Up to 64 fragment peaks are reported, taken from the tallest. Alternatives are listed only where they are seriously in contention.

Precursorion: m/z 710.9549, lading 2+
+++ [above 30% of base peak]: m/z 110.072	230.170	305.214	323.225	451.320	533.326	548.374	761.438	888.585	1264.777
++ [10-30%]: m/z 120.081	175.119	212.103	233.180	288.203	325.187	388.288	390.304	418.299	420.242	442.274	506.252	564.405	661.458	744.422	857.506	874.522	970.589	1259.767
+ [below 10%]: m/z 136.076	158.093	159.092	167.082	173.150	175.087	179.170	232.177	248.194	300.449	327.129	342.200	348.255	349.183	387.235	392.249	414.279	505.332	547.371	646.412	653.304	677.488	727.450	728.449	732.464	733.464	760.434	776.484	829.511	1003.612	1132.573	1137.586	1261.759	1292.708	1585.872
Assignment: [TMTpro]-LDPNLLK[TMTpro]
Probability correct: 98%
Elemental formula: C53[13C]14H115N11[15N]4O17
Error: +0.4 ppm
Explained intensity: 39%
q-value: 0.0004
Protein match: Rho GTPase-activating protein 5 (ARHGAP5, Q13017)
Protein positions: 1054-1060
Species: Homo sapiens
Neutral mass: 1419.895 Da
Order not fixed by the main ion series: P3-N4
Explained peaks: y1 at 451.320, y2 at 564.405, y3 at 677.488, y5 at 888.585, y6 at 1003.612, b1 at 418.299, b2 at 533.326, b4 at 744.422, b5 at 857.506, b6 at 970.589, a1 at 390.304, a2 at 505.332, a5 at 829.511, PNL internal at 325.187, DPN internal at 327.129, tag ion at 305.214

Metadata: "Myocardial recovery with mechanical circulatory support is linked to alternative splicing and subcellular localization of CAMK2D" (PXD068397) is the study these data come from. Organism: Homo sapiens. Digestion: trypsin. Acquisition instrument: Q Exactive HF-X. Peaks come from MaxQuant's processed lists, in which most multiply charged fragments are given as 1+.